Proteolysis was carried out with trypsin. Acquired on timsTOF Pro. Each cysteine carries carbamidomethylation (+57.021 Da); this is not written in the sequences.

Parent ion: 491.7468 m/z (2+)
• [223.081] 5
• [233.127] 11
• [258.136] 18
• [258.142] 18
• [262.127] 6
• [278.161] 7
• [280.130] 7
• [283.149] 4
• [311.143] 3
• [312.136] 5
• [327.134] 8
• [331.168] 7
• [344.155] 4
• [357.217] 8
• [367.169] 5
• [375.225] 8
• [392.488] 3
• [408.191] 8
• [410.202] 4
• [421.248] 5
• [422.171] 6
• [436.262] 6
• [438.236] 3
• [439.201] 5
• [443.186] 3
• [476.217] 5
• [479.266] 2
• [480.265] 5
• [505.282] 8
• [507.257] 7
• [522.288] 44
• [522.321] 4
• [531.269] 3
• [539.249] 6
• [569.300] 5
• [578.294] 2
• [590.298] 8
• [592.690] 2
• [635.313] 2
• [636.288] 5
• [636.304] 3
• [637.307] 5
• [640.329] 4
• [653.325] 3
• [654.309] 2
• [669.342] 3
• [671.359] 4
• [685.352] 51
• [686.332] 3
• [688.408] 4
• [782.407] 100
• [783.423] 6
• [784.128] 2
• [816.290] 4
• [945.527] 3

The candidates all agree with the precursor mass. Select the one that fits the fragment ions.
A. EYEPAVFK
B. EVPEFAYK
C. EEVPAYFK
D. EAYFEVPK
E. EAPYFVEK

E, namely EAPYFVEK.

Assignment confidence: high
Assignments:
- y2-H2O, 258.14
- b3-H2O, 280.13
- y3-H2O, 357.22
- y3, 375.23
- int. PYF, 408.19
- b4-H2O, 443.19
- int. PYFV, 507.26
- y4, 522.29
- int. YFVE, 539.25
- int. PYFVE, 636.30
- y5, 685.35
- y6, 782.41